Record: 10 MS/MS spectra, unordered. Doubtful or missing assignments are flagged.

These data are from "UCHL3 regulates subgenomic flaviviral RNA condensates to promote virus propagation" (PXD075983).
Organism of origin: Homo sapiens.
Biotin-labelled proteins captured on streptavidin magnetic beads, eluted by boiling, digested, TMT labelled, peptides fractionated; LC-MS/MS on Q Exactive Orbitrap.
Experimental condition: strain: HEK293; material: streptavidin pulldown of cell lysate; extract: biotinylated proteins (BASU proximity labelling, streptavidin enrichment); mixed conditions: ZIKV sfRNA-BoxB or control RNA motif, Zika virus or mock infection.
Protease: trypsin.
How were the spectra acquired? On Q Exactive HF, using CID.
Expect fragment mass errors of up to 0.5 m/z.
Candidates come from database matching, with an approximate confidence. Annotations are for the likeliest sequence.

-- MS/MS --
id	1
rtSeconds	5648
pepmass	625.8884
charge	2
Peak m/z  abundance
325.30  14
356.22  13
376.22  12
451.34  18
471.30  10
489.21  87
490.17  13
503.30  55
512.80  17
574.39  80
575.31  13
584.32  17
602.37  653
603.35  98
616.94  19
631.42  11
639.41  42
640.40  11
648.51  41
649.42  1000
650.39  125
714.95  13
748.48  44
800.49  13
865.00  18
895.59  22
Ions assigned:
| m/z | ion |
|---|---|
| 451.34 | y1 |
| 503.30 | b4 |
| 574.39 | a5 |
| 602.37 | b5 |
| 603.35 | b5+i |
| 649.42 | y3 |
| 650.39 | y3+i |
| 748.48 | y4 |
| 800.49 | b7 |
| 895.59 | y5 |
Plausible peptides: {"IIEFVPTK(+304.21)": "confident"}
Organism: Homo sapiens

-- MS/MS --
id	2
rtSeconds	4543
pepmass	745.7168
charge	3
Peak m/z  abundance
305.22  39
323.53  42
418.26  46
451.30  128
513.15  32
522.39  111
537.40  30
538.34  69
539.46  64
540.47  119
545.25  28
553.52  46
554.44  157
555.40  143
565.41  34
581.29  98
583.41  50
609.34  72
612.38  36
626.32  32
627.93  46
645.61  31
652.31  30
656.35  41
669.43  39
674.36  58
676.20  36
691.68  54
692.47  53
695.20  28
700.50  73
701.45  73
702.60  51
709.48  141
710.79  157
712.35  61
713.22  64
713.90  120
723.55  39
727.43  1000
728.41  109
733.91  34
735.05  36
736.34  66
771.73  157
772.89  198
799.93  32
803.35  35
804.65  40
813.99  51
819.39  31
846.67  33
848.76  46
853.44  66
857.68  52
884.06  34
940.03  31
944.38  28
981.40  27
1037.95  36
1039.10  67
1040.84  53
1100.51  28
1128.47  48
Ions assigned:
| m/z | ion |
|---|---|
| 451.30 | y1 |
| 522.39 | y2 |
| 554.44 | b6^2 |
| 581.29 | b2 |
| 609.34 | y3 |
| 627.93 | b7^2 |
| 709.48 | b3 |
| 813.99 | b10^2 |
| 853.44 | y5 |
Plausible peptides: {"(+304.21)-YIQHTC(+57.02)FQDESAK(+304.21)": "confident"}
Organism: Homo sapiens

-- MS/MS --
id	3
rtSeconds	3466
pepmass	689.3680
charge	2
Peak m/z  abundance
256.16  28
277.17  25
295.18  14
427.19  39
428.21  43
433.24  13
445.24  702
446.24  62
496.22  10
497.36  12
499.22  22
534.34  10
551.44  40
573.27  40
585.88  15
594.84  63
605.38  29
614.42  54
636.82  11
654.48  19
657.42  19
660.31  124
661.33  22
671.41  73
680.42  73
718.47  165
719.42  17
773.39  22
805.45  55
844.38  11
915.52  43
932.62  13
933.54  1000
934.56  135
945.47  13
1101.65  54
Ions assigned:
| m/z | ion |
|---|---|
| 277.17 | y3 |
| 427.19 | y5-H2O |
| 428.21 | y5-NH3 |
| 445.24 | y5 |
| 446.24 | y5+i |
| 534.34 | b2 |
| 573.27 | y6 |
| 605.38 | b3 |
| 660.31 | y7 |
| 661.33 | y7+i |
| 680.42 | precursor-H2O^2 |
| 718.47 | b4 |
| 719.42 | b4+i |
| 773.39 | y8 |
| 805.45 | b5 |
| 915.52 | b6-H2O |
| 933.54 | b6 |
| 934.56 | b6+i |
| 1101.65 | b8 |
Plausible peptides: {"(+304.21)-QTAISQPASGN": "confident"}
Organism: Homo sapiens

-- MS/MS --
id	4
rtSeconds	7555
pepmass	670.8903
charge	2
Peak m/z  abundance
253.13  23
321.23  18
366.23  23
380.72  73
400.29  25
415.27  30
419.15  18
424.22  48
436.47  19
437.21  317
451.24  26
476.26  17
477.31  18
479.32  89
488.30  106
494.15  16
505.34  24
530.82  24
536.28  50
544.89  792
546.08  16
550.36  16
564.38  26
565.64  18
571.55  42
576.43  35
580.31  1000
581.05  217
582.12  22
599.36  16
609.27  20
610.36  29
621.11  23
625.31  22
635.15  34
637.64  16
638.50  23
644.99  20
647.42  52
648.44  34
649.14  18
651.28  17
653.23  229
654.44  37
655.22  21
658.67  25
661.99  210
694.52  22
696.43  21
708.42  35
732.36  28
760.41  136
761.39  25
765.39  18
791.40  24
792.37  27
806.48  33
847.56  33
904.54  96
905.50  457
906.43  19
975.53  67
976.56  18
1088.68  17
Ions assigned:
| m/z | ion |
|---|---|
| 253.13 | y2 |
| 366.23 | y3 |
| 488.30 | b2-NH3 |
| 505.34 | b2 |
| 564.38 | y5-NH3 |
| 576.43 | b3 |
| 581.05 | y5 |
| 582.12 | y5+i |
| 647.42 | b4 |
| 661.99 | precursor-H2O^2 |
| 694.52 | y6 |
| 760.41 | b5 |
| 761.39 | b5+i |
| 847.56 | b6 |
| 975.53 | b7 |
| 976.56 | b7+i |
| 1088.68 | b8 |
Plausible peptides: {"(+304.21)-SLAALSQIAY": "probable"}
Organism: Homo sapiens

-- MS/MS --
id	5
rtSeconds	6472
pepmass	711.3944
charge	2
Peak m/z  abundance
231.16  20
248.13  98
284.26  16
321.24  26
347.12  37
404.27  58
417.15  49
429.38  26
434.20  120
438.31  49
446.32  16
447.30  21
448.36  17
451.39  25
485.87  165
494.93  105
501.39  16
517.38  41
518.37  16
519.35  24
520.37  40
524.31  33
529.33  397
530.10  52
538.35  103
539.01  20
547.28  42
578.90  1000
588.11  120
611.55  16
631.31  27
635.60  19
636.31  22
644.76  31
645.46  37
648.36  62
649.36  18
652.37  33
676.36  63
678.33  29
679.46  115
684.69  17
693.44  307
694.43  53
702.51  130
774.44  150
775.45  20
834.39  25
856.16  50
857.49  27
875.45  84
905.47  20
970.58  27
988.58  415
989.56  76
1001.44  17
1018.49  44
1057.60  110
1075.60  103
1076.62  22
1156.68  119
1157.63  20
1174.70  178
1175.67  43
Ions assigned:
| m/z | ion |
|---|---|
| 248.13 | y2 |
| 347.12 | y3 |
| 404.27 | b1 |
| 417.15 | y4-NH3 |
| 434.20 | y4 |
| 517.38 | b2 |
| 518.37 | b2+i |
| 547.28 | y5 |
| 631.31 | y6-NH3 |
| 645.46 | b4 |
| 648.36 | y6 |
| 649.36 | y6+i |
| 702.51 | precursor-H2O^2 |
| 774.44 | b5 |
| 775.45 | b5+i |
| 834.39 | y8 |
| 857.49 | b6-H2O |
| 875.45 | b6 |
| 905.47 | y9 |
| 970.58 | b7-H2O |
| 988.58 | b7 |
| 989.56 | b7+i |
| 1018.49 | y10 |
| 1057.60 | b8-H2O |
| 1075.60 | b8 |
| 1076.62 | b8+i |
| 1156.68 | b9-H2O |
| 1157.63 | b9-H2O+i |
| 1174.70 | b9 |
| 1175.67 | b9+i |
Plausible peptides: {"(+304.21)-VLAGETLSVND": "confident"}
Organism: Homo sapiens

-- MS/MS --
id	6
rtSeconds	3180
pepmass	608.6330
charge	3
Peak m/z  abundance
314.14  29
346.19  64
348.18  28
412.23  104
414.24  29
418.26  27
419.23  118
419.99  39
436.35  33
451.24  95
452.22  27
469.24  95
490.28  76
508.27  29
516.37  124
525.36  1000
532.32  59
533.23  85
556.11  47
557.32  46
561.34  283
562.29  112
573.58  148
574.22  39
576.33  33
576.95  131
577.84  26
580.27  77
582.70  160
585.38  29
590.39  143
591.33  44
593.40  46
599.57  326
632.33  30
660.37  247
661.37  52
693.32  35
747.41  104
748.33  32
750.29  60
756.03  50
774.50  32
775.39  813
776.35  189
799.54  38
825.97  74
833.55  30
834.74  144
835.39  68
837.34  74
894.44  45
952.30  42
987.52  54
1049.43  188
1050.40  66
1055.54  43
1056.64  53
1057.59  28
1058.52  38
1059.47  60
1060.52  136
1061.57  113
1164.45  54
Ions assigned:
| m/z | ion |
|---|---|
| 314.14 | y3 |
| 419.23 | b2 or y8^2 |
| 451.24 | y4 |
| 452.22 | y4+i |
| 469.24 | y14^3 |
| 490.28 | b3 |
| 516.37 | y10-H2O^2 |
| 525.36 | y10^2 |
| 561.34 | b4 |
| 562.29 | b4+i |
| 580.27 | y5 |
| 582.70 | y11^2 |
| 660.37 | b5 |
| 661.37 | b5+i |
| 693.32 | y6 |
| 750.29 | y7 |
| 756.03 | b13^2 |
| 775.39 | b6 |
| 776.35 | b6+i |
| 799.54 | b14^2 |
| 834.74 | b15^2 |
| 837.34 | y8 |
| 952.30 | y9 |
| 987.52 | b8 |
| 1049.43 | y10 |
| 1050.40 | y10+i |
| 1164.45 | y11 |
Plausible peptides: {"(+304.21)-GGAAVDPDSGLEHSAH": "confident"}
Organism: Homo sapiens

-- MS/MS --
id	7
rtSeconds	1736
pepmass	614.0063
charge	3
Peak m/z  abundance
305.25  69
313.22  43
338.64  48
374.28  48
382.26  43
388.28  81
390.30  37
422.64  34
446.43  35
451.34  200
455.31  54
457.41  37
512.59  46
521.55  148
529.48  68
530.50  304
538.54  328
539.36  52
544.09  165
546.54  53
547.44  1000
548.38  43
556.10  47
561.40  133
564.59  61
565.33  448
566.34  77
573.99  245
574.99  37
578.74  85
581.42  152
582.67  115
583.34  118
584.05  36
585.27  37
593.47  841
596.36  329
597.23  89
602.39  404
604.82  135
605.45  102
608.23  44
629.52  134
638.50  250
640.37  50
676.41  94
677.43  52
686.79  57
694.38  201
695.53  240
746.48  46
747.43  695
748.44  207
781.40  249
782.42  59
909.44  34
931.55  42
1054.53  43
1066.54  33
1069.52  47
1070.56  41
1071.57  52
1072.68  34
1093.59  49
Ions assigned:
| m/z | ion |
|---|---|
| 374.28 | b4^2 |
| 451.34 | y1 |
| 455.31 | y5^2 |
| 521.55 | b7-H2O^2 |
| 530.50 | b7^2 |
| 547.44 | y7^2 |
| 561.40 | b2 |
| 565.33 | y2 |
| 566.34 | y2+i |
| 573.99 | b8^2 or y8-H2O^2 |
| 629.52 | b9-H2O^2 |
| 638.50 | b9^2 |
| 640.37 | y9^2 |
| 676.41 | b3 |
| 694.38 | y3 |
| 695.53 | b10^2 or y10-H2O^2 |
| 747.43 | b4 |
| 748.44 | b4+i |
| 781.40 | y4 |
| 782.42 | y4+i |
| 909.44 | y5 |
| 931.55 | b6 |
| 1093.59 | y7 |
Plausible peptides: {"K(+304.21)QDAPSQSENK(+304.21)": "probable", "(+304.21)-KQDAPSQSENK(+304.21)": "unlikely"}
The doubt is over which residue is modified.
Organism: Homo sapiens

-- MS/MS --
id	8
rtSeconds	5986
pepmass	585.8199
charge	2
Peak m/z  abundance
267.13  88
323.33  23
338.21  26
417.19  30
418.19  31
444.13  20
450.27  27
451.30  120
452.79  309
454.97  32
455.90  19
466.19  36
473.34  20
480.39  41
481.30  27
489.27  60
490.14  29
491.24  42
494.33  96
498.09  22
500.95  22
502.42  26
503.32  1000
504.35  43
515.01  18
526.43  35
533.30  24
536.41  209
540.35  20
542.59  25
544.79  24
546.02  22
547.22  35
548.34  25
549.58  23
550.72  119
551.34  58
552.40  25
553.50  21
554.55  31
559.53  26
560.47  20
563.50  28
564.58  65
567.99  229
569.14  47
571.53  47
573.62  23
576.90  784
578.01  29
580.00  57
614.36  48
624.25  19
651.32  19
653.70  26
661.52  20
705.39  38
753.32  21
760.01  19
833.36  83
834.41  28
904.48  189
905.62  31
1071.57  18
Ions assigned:
| m/z | ion |
|---|---|
| 267.13 | y2 |
| 338.21 | y3 |
| 418.19 | b1 |
| 466.19 | y4 |
| 547.22 | b2 |
| 576.90 | precursor-H2O^2 |
| 705.39 | b4 |
| 753.32 | y7 |
| 833.36 | b5 |
| 834.41 | b5+i |
| 904.48 | b6 |
| 905.62 | b6+i |
Plausible peptides: {"(+304.21)-LESAQATF": "likely"}

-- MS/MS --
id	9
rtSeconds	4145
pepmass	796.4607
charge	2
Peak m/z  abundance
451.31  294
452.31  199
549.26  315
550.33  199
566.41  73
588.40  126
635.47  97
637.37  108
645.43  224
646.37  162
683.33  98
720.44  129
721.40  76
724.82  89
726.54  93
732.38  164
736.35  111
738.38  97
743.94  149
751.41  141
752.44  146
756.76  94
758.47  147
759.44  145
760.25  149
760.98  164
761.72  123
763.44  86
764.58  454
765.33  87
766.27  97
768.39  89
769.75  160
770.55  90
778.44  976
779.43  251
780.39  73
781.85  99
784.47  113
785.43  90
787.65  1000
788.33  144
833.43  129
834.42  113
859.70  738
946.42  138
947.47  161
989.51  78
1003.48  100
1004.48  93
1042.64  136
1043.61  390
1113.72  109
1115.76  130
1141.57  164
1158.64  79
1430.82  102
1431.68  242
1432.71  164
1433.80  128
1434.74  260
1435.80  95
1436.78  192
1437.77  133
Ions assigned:
| m/z | ion |
|---|---|
| 451.31 | y1 |
| 549.26 | b2 |
| 588.40 | y2 |
| 645.43 | y3 |
| 720.44 | b4 |
| 721.40 | b4+i |
| 758.47 | y4 |
| 833.43 | b5 |
| 946.42 | b6 |
| 1003.48 | b7 |
| 1042.64 | y7 |
Plausible peptides: {"(+304.21)-EDGNILGHK(+304.21) picked at isotope +1": "confident"}
Organism: Aequorea victoria

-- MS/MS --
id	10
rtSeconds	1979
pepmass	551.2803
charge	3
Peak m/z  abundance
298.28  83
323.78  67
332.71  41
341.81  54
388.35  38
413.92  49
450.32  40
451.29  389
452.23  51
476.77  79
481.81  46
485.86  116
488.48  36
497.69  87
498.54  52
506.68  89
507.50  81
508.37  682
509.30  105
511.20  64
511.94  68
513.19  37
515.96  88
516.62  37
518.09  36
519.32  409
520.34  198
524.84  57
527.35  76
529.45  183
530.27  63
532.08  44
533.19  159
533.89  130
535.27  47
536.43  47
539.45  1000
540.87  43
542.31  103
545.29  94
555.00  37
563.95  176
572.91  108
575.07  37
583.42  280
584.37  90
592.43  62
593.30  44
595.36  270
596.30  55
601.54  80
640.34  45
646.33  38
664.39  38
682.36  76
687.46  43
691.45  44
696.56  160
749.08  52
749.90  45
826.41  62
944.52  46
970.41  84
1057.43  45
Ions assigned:
| m/z | ion |
|---|---|
| 298.28 | y3^2 |
| 451.29 | y1 |
| 452.23 | y1+i |
| 485.86 | b9^2 |
| 506.68 | y8^2 |
| 508.37 | y2 |
| 509.30 | y2+i |
| 529.45 | b10^2 |
| 545.29 | precursor-H2O^3 |
| 563.95 | b11-H2O^2 |
| 572.91 | b11^2 |
| 595.36 | y3 |
| 596.30 | y3+i |
| 601.54 | b12^2 |
| 640.34 | b5 |
| 664.39 | y4-H2O |
| 682.36 | y4 |
| 696.56 | y11^2 |
| 970.41 | b9 |
| 1057.43 | b10 |
Plausible peptides: {"LM(+15.99)ELHGEGSSSGK(+304.21)": "confident"}
Organism: Homo sapiens